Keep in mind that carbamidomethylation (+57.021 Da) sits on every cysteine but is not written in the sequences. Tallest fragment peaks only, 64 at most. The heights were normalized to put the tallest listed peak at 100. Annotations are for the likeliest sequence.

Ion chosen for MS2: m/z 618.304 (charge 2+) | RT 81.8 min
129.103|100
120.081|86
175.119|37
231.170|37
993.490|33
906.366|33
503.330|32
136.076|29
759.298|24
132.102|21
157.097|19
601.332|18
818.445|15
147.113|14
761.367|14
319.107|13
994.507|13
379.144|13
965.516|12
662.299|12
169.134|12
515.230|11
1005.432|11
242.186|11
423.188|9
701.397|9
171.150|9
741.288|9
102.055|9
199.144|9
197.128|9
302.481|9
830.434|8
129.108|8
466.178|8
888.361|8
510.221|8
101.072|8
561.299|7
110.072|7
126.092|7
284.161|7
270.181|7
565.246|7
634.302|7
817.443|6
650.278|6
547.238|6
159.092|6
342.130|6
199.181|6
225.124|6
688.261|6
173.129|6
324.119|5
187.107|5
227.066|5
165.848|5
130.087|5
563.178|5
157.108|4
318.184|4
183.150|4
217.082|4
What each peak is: y1 132.102, y2 231.170, b3 342.130, b6 688.261, b7 759.298, b8 906.366, b9 1005.432, b2-H2O 227.066, b3-H2O 324.119, b4-H2O 423.188, b5-H2O 510.221, b7-H2O 741.288, b8-H2O 888.361, a1 102.055, a2 217.082, internal-PVS 284.161, internal-AFV 318.184, internal-SCA 319.107, internal-CAF 379.144, internal-SCAF 466.178, internal-PVSCA 515.230, internal-PVSCAF 662.299, Imm-F 120.081
Top hit: EDPVSCAFVVL
Confidence in the match: near certain, 99%
Runners-up: none
PTMs: only the fixed ones
Chemical formula: C55H86N12O18S
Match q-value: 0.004
Source protein: Caspase-14 (CASP14, P31944)
Position in protein: 76-86
Protein's organism: Homo sapiens

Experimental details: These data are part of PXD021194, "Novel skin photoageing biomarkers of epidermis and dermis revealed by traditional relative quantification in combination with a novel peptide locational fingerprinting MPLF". The sample comes from Homo sapiens. Experimental condition: material: skin epidermis. Protease for the digest: trypsin. Mass spectrometer: Q Exactive. Fragmentation method: HCD.